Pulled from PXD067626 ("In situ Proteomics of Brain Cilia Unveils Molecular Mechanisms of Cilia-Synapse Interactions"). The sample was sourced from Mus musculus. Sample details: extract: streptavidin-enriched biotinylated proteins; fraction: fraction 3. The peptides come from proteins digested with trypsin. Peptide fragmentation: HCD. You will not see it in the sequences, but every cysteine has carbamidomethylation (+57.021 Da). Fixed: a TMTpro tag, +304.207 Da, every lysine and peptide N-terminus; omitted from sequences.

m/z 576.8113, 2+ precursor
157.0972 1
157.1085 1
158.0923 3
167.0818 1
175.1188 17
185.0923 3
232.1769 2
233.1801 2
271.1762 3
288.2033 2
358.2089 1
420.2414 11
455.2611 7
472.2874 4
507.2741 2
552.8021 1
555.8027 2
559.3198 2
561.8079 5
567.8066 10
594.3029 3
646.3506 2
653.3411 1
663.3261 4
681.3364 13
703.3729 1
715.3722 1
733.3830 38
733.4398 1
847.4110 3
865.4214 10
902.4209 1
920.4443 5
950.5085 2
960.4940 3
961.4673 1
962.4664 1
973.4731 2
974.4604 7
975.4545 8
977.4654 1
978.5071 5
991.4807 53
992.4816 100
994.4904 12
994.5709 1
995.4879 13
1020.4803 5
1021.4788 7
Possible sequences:
  DSSSPSLR, probability 99%
Elemental formula: C41[13C]7H82N12[15N]2O18 | Calculated mass: 1151.6107 Da | Mass error: -2.3 ppm | Intensity explained: 39% | Source protein: Serine/threonine-protein kinase mTOR (Mtor, Q9JLN9) | Organism: Mus musculus | Measured neutral mass: 1151.608 Da
Explained peaks: 157.11 -> y1-H2O; 158.09 -> y1-NH3; 175.12 -> y1; 271.18 -> y2-NH3; 288.20 -> y2; 358.21 -> y3-NH3; 420.24 -> b1; 455.26 -> y4-NH3; 472.29 -> y4; 507.27 -> b2; 559.32 -> y5; 567.81 -> precursor-H2O²⁺; 594.30 -> b3; 646.35 -> y6; 653.34 -> a4; 663.33 -> b4-H2O; 681.34 -> b4; 715.37 -> y7-H2O; 733.38 -> y7; 847.41 -> b6-H2O; 865.42 -> b6; 950.51 -> a7; 960.49 -> b7-H2O; 978.51 -> b7